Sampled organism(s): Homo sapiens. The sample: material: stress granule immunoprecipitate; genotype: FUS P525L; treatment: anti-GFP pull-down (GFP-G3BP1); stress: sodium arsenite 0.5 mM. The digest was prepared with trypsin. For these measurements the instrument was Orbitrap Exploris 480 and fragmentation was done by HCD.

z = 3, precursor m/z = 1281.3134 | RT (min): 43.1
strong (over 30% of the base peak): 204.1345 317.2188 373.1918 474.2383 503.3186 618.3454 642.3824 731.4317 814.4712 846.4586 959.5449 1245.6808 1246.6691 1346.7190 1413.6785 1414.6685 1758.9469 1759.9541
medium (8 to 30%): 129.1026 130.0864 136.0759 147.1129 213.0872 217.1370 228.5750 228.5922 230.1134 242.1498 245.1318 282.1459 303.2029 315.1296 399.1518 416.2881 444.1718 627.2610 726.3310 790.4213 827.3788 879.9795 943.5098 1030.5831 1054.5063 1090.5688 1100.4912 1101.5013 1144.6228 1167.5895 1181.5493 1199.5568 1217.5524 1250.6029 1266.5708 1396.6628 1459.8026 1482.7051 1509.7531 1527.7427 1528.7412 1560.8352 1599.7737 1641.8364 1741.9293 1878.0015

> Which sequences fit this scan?
MIQTPDADLDVTNIIQADEPTTLTTNALDLN(deam)SVLGK
Posterior probability: 99%
Not ruled out: -

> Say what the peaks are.
mz,ion
129.1026,y1-H2O
130.0864,y1-NH3
147.1129,y1
204.1345,y2
213.0872,int(PD)
217.1370,a2
230.1134,int(QT)
242.1498,int(IQ)
245.1318,b2
315.1296,int(QAD)
317.2188,y3
373.1918,b3
399.1518,int(PDAD)
416.2881,y4
444.1718,int(QADE)
474.2383,b4
503.3186,y5
618.3454,y6
627.2610,int(PDADLD)
731.4317,y7
846.4586,y8
879.9795,y17^2
959.5449,y9
1030.5831,y10
1100.4912,b10
1101.5013,b10+i
1144.6228,y11
1181.5493,b11-H2O
1199.5568,b11
1245.6808,y12
1346.7190,y13
1414.6685,b13
1459.8026,y14
1527.7427,b14
1528.7412,b14+i
1560.8352,y15
1741.9293,y17-NH3
1758.9469,y17
1759.9541,y17+i

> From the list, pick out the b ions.
b2, b3, b4, b10, b11, b13 and b14.

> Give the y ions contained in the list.
y1, y2, y3, y4, y5, y6, y7, y8, y9, y10, y11, y12, y13, y14, y15 and y17.